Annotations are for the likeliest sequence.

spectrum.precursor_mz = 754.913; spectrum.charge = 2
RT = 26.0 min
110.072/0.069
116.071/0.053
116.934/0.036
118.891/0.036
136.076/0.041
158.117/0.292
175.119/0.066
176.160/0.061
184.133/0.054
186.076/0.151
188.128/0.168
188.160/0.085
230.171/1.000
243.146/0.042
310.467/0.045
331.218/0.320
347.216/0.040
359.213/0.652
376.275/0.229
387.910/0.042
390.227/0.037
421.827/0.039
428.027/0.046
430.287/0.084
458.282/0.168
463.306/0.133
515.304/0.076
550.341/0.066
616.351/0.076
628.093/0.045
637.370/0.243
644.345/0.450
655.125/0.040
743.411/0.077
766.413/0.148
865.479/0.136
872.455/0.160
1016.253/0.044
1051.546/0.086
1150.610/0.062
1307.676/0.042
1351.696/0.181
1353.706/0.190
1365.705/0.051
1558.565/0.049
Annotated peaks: 376.275 -> y1 +K[TMT6plex], 463.306 -> y2 +S, 550.341 -> y3 +S, 637.370 -> y4 +S, 766.413 -> y5 +E, 865.479 -> y6 +V, 1051.546 -> y8 +GE, 1150.610 -> y9 +V, 359.213 -> b1 +[TMT6plex]-E, 458.282 -> b2 +V, 515.304 -> b3 +G, 644.345 -> b4 +E, 743.411 -> b5 +V, 872.455 -> b6 +E, 331.218 -> a1, 430.287 -> a2, 616.351 -> a4, 230.171 -> whole tag
Suggested sequence: [TMT6plex]-EVGEVESSSK[TMT6plex]
Confidence: very strong
Molecular formula: C58[13C]8H111N13[15N]2O24; Calculated mass: 1507.8135 Da; Share of listed intensity explained: 67%; Backbone bonds with an ion: 9 of 9; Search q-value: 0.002; From protein: Titin (Ttn, A2ASS6); Species: Mus musculus

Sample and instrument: organism=Mus musculus. Recorded for this sample: strain: C57BL/6 background; material: tibialis anterior muscle; health: mixed: healthy and Duchenne muscular dystrophy models; time: 80 weeks of age; multiplexed genotypes: wild type, mdx, mdx52 (3 mice each); fraction: IEF fraction 32. Peptides were produced with trypsin as the protease. Spectra were acquired by HCD fragmentation; the instrument was Q Exactive.